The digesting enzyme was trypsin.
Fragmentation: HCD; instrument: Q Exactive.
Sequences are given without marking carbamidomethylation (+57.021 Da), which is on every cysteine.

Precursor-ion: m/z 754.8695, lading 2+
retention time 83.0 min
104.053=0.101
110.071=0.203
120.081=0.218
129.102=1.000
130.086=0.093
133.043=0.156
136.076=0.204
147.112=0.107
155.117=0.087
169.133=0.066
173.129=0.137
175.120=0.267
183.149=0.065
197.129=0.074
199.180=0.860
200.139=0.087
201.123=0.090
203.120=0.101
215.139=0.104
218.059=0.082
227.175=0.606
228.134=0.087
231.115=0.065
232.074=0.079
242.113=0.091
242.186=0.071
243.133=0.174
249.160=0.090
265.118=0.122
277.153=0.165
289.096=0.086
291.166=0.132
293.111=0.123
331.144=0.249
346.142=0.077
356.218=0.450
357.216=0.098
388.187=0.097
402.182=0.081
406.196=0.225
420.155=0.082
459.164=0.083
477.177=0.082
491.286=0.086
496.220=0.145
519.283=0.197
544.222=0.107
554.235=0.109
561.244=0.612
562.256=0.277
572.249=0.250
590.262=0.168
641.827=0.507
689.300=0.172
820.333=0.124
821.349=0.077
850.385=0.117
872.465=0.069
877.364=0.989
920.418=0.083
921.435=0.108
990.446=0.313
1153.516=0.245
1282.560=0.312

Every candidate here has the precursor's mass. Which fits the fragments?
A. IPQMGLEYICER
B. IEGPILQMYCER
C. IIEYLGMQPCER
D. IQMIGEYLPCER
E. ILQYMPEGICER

C
Ion matches (b and y): 1 for A, 2 for B, 11 for C, 2 for D and 4 for E.

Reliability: near certain, 99%
Peaks accounted for: M immonium 104.05, C(cam) immonium 133.04, Y immonium 136.08, y1 175.12, a2 199.18, int(IE-CO) 215.14, b2 227.18, int(IE) 243.13, int(YL-CO) 249.16, int(EY-CO) 265.12, int(YL) 277.15, int(EY) 293.11, b3 356.22, int(IEY-H2O) 388.19, int(IEY) 406.20, a4 491.29, b4 519.28, y4-NH3 544.22, y4 561.24, y5 689.30, y6 820.33, y7 877.36, y8 990.45, y9 1153.52, y10 1282.56